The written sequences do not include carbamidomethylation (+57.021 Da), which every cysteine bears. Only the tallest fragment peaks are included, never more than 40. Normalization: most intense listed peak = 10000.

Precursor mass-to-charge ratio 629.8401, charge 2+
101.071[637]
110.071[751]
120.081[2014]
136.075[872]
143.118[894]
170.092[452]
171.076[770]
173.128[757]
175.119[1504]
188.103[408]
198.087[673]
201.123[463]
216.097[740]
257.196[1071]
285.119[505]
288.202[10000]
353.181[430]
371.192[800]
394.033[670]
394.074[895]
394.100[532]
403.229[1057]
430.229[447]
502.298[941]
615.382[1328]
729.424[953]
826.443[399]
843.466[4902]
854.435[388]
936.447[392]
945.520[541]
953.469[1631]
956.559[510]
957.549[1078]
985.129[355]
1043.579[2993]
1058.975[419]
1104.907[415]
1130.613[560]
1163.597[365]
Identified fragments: 175.119 y1 +R; 288.202 y2 +I; 403.229 y3 +D; 502.298 y4 +V; 615.382 y5 +I; 729.424 y6 +N; 843.466 y7 +N; 956.559 y8 +I; 1043.579 y9 +S; 1130.613 y10 +S; 216.097 b2 +QS; 826.443 y7-NH3; 198.087 b2-H2O; 285.119 b3-H2O; 953.469 b9-H2O; 101.071 a1; 188.103 a2; 173.128 SI-CO internal; 201.123 SI internal
Ranked matches: {"QSSINNIVDIR": "99%"}
Formula: C52H91N17O19; Theoretical neutral mass: 1257.6677 Da; Share of listed intensity explained: 68%; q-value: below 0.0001; Protein: Isoleucine--tRNA ligase, cytoplasmic (A0A3Q0KEX5); Taxon: Schistosoma mansoni; Observed mass: 1257.666 Da; Stretches of unproven order: none

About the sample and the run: Organism: Schistosoma mansoni. Recorded for this sample: material: esophageal fragment of adult worm; time: adult, 45 days after mouse infection. Peptides were produced with trypsin as the protease. Spectra were acquired on Q Exactive HF.